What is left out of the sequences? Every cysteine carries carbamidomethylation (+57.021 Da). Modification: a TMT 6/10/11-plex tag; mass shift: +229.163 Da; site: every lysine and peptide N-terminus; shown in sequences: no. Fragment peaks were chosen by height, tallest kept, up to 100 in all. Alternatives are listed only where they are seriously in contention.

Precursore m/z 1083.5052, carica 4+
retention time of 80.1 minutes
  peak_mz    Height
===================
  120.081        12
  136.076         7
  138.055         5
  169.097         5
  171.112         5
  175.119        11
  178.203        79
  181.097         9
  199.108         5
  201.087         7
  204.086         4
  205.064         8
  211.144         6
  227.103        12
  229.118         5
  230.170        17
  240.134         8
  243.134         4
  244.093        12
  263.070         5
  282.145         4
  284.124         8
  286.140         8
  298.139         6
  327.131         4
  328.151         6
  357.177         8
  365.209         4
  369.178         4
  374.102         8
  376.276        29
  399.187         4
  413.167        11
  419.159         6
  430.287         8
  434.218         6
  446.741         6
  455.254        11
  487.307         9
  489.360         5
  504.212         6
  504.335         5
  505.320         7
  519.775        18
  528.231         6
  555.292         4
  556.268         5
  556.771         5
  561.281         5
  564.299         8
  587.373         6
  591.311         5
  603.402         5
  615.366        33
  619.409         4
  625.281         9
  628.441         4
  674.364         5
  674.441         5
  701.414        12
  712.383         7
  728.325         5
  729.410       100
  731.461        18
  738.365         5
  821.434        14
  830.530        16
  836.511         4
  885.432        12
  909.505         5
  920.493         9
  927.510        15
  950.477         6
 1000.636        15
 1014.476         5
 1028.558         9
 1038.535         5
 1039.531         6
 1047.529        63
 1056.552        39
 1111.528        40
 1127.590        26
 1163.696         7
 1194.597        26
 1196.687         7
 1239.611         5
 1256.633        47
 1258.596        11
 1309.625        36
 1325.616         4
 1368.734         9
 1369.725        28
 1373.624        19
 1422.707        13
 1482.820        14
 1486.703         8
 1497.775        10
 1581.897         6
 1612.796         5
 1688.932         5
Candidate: SLGQNPTEAELQDM(+15.99)INEVDADGNGTIDFPEFLTMM(+15.99)AR, low, 55%; or SLGQNPTEAELQDM(+15.99)INEVDADGNGTIDFPEFLTM(+15.99)MAR, low, 40%
The site of the modification is ambiguous.
Observed mass: 4329.992 Da
Ions assigned for the leading candidate: 120.081 = imm(F), 171.112 = int. LG, 175.119 = y1, 181.097 = int. PT-H2O, 199.108 = int. PT, 201.087 = int. EA, 227.103 = int. PE, 229.118 = int. EV, 230.170 = tag ion, 243.134 = int. EL, 244.093 = int. QD, 263.070 = int. DM(+15.99), 286.140 = int. VDA, 328.151 = int. PTE, 357.177 = int. LQD, 399.187 = int. PTEA, 430.287 = b2, 434.218 = y7-H2O++, 487.307 = b3, 504.212 = int. LQDM(+15.99), 528.231 = int. PTEAE, 556.268 = y9++, 556.771 = y9++ isotope, 561.281 = y5-CH4SO, 587.373 = a4, 615.366 = b4, 625.281 = y5, 674.364 = y6-CH4SO, 701.414 = a5, 712.383 = b5-NH3, 729.410 = b5, 738.365 = y6, 821.434 = y7-CH4SO, 885.432 = y7, 909.505 = b7-H2O, 927.510 = b7, 950.477 = y8-CH4SO, 1014.476 = y8, 1028.558 = a8, 1038.535 = b8-H2O, 1039.531 = b8-NH3, 1047.529 = y9-CH4SO, 1056.552 = b8, 1111.528 = y9, 1127.590 = b9, 1194.597 = y10-CH4SO, 1239.611 = b10-NH3, 1256.633 = b10, 1258.596 = y10, 1309.625 = y11-CH4SO, 1369.725 = b11, 1373.624 = y11, 1422.707 = y12-CH4SO, 1486.703 = y12, 1497.775 = b12, 1612.796 = b13

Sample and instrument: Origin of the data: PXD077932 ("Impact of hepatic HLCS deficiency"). Organism of origin: Mus musculus. The sample: run type: fraction series; material: liver; genotype: Hlcs floxed; time: 24 h fasted; tmt mix: eGFP-injected control and iCre-injected Hlcs liver knockout; fraction: 13. enzyme=trypsin. Precursors were fragmented using HCD; instrument: Orbitrap Fusion Lumos.